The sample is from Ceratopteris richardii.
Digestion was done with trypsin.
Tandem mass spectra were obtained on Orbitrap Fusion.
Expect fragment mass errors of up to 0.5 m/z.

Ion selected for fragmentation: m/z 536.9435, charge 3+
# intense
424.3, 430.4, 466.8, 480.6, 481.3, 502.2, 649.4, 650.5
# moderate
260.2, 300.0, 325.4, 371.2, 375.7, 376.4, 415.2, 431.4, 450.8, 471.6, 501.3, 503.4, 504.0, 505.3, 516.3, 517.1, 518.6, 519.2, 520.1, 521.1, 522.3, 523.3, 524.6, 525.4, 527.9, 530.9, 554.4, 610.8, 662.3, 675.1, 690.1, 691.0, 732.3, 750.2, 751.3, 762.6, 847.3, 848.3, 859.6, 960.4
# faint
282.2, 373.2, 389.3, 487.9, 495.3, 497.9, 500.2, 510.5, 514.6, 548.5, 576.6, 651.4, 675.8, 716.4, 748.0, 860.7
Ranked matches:
1. FDKEDDPLFLELK (99%)
Molecular formula: C75H113N15O24
Monoisotopic mass: 1607.8083 Da
Mass error: +0.2 ppm
Intensity explained: 58%
Backbone bonds with an ion: 7 of 12
Protein: trans-cinnamate 4-monooxygenase (KP509_32G042900, A0A8T2QUB8)
Species: Ceratopteris richardii
Measured neutral mass: 1607.809 Da
Order not shown by the fragments: F1-E4, L12-K13
Fragment matches: y5 649.4, b8^2 480.6, b7^2 424.3, y7^2 430.4, y4 502.2, y5+i 650.5, b9^2 554.4, b4 520.1, b6^2 375.7, b11^2 675.1, b6 750.2, b7 847.3, y5^2 325.4, b12^2 or b6-H2O 732.3, y6 762.6, b4+i 521.1, b10^2 610.8, prec-H2O^3 530.9, b8 960.4, b6+i 751.3, y2 260.2, y7 859.6, y4+i 503.4, y3-H2O 371.2, y3 389.3